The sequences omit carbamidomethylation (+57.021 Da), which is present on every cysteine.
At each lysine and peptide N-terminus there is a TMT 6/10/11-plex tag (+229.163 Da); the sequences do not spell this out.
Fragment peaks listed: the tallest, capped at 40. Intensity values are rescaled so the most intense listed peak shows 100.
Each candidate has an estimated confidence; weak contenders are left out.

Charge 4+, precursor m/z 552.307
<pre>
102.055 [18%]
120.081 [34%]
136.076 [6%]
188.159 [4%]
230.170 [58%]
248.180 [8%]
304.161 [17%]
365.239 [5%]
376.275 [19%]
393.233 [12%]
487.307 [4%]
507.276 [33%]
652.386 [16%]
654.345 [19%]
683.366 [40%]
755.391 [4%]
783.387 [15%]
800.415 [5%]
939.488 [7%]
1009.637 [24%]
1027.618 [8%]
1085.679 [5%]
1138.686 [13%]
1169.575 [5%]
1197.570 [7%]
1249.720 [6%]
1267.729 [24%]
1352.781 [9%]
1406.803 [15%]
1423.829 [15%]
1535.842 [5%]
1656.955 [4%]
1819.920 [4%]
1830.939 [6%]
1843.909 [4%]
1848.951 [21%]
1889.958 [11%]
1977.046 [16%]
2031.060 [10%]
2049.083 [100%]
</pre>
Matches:
1) YNFEREEKFEK [very strong, 99%]
Mods: only the fixed ones
Molecular formula: C93[13C]12H159N20[15N]3O28
Calculated monoisotopic mass: 2205.2039 Da
Share of listed intensity explained: 58%
Cleavages seen: 9 of 10
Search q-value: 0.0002
What each peak is: 102.055 immonium E, 120.081 immonium F, 136.076 immonium Y, 230.170 whole tag, 365.239 a_1, 376.275 y_1, 393.233 b_1, 487.307 y_2-H2O, 507.276 b_2, 652.386 y_3, 654.345 b_3, 755.391 a_4, 783.387 b_4, 939.488 b_5, 1009.637 y_4, 1138.686 y_5, 1169.575 a_7, 1197.570 b_7, 1249.720 y_6-H2O, 1267.729 y_6, 1406.803 y_7-NH3, 1423.829 y_7, 1535.842 y_8-NH3, 1830.939 b_10

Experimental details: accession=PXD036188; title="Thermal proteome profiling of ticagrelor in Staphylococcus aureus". The sample was sourced from Staphylococcus aureus. Cells or lysate treated with ticagrelor doses, heated across a temperature range; soluble protein collected, processed by modified SP3, trypsin-digested, TMT-labelled, analysed by shotgun LC-MS/MS on a Q Exactive Orbitrap. Experimental condition: tmt mix: ticagrelor doses and temperatures (2D thermal proteome profiling). Proteins were digested with trypsin. Measured on Q Exactive.